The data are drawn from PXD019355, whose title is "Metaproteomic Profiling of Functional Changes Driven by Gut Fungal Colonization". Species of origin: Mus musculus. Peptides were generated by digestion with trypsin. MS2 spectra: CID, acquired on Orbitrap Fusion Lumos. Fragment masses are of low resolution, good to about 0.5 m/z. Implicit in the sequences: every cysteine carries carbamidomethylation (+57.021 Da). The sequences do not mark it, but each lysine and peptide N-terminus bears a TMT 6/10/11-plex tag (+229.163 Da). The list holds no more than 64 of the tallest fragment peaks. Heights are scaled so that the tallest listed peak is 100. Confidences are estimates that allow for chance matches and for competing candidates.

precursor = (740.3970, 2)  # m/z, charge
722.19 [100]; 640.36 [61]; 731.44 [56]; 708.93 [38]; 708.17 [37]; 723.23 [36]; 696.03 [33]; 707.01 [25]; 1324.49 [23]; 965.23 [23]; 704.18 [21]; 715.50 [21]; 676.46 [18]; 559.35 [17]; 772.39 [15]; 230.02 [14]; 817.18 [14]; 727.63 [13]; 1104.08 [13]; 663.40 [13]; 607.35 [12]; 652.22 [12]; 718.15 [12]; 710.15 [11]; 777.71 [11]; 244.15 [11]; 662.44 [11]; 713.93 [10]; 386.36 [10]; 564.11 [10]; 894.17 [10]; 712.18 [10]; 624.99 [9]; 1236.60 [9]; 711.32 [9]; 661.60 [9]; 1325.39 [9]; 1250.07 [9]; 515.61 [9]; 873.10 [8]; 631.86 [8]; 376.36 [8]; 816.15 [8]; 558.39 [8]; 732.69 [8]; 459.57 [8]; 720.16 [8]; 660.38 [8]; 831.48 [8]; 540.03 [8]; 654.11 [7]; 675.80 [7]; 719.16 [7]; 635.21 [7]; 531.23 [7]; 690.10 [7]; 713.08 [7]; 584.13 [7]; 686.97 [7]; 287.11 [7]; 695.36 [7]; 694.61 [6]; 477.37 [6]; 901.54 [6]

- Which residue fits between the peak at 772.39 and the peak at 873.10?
  The two peaks differ by 100.71; this matches threonine (T), residue mass 101.05.

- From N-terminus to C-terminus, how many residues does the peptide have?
  10 residues.

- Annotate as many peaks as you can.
  607.35: y3+ | 708.17: y4+ | 894.17: y6+ | 965.23: y7+ | 287.11: b1+ | 772.39: b6+ | 873.10: b7+ | 690.10: y4-H2O+ | 731.44: prec-H2O++

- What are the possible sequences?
  GVEAGETACK (prob. 99%)

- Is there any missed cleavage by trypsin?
  It has none.